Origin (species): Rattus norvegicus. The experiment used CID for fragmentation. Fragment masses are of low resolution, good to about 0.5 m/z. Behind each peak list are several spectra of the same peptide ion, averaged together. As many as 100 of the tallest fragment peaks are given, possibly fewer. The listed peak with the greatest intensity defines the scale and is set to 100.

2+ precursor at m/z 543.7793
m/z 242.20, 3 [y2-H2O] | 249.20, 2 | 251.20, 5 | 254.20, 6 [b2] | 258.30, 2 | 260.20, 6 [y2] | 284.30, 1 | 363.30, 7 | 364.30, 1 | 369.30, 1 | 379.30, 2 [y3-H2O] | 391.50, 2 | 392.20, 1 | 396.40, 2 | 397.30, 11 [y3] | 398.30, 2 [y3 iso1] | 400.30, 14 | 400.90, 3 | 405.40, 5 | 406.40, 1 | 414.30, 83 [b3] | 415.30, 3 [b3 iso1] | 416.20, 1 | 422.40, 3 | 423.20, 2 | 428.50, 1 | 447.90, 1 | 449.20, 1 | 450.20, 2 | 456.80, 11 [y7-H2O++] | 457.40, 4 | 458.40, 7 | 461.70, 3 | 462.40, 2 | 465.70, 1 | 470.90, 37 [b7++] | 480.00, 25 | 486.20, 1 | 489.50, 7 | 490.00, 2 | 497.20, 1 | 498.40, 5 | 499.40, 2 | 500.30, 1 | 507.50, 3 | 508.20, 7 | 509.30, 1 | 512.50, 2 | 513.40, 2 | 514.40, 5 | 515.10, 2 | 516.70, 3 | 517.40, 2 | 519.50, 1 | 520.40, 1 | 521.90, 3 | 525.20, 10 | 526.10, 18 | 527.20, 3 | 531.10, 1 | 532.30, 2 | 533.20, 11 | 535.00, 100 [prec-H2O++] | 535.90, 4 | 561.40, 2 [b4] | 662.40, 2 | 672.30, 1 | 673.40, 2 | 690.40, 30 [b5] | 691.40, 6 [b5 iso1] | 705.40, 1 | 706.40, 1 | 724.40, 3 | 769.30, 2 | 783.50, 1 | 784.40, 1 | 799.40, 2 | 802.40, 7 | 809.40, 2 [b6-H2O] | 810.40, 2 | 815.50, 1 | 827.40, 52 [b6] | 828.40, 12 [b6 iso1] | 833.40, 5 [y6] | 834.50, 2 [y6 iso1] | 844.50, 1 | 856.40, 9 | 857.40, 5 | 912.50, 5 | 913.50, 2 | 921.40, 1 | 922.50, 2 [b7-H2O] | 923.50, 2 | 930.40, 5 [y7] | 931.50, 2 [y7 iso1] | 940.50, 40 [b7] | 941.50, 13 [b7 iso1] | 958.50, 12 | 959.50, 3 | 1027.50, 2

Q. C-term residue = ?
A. Lysine, K.

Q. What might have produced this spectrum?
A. RPC[+57.0215]FEHLK
Certainty: 99%

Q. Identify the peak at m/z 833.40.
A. At m/z 833.40 the ion is y6, which denotes the last 6 residues (CFEHLK), charge 1+.

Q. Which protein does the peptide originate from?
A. Afamin (Afm, P36953), residues 507 to 514.